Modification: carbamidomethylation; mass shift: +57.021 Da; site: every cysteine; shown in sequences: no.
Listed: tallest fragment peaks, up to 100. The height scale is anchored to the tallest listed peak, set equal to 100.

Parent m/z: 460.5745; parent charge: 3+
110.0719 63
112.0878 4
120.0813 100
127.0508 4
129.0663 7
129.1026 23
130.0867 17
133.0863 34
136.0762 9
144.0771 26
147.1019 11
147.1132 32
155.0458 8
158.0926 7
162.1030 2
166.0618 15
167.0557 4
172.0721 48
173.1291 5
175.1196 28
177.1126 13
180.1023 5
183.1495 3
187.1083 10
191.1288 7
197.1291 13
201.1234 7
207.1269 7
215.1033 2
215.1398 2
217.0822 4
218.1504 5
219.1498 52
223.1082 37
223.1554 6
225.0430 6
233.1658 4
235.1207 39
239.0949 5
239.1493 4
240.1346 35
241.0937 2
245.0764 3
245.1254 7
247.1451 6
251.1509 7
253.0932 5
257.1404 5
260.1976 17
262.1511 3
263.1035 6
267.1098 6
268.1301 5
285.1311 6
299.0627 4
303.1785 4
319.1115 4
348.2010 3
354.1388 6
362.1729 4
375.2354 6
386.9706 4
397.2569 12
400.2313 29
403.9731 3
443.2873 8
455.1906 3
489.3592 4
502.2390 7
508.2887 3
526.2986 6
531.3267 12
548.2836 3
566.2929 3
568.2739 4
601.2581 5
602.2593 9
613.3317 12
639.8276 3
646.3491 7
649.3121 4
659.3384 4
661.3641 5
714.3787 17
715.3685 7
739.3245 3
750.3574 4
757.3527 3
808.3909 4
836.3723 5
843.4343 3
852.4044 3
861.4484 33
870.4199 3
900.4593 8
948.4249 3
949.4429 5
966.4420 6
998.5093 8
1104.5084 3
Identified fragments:
y1	147.1132
y2	260.1976
y3	397.2569
y4	526.2986
y5	613.3317
y6	714.3787
y7	861.4484
y8	998.5093
y9^2+	548.2836
b1	172.0721
y1-H2O	129.1026
y1-NH3	130.0867
y4-H2O	508.2887
y7-H2O	843.4343
b2-NH3	268.1301
b4-NH3	502.2390
b5-NH3	649.3121
b6-NH3	750.3574
b8-NH3	966.4420
a1	144.0771
int LPH	348.2010
int SEH	354.1388
int TSEH	455.1906
imm(H)	110.0719
imm(F)	120.0813
Peptide: (carb)-QLPHFTSEHIK (0.99)
Monoisotopic mass: 1378.6993 Da
Intensity explained: 42%
Cleavages seen: 10 of 10
Protein's organism: Homo sapiens
Observed mass: 1378.702 Da

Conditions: Sample from Homo sapiens. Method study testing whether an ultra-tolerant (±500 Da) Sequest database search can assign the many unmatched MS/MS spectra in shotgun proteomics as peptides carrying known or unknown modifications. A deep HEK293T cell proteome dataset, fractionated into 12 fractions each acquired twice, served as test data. Conditions of this sample: strain: HEK293T; material: cells; method: Q Exactive, data-dependent MS/MS. The digesting enzyme was trypsin. Ion dissociation was performed by HCD.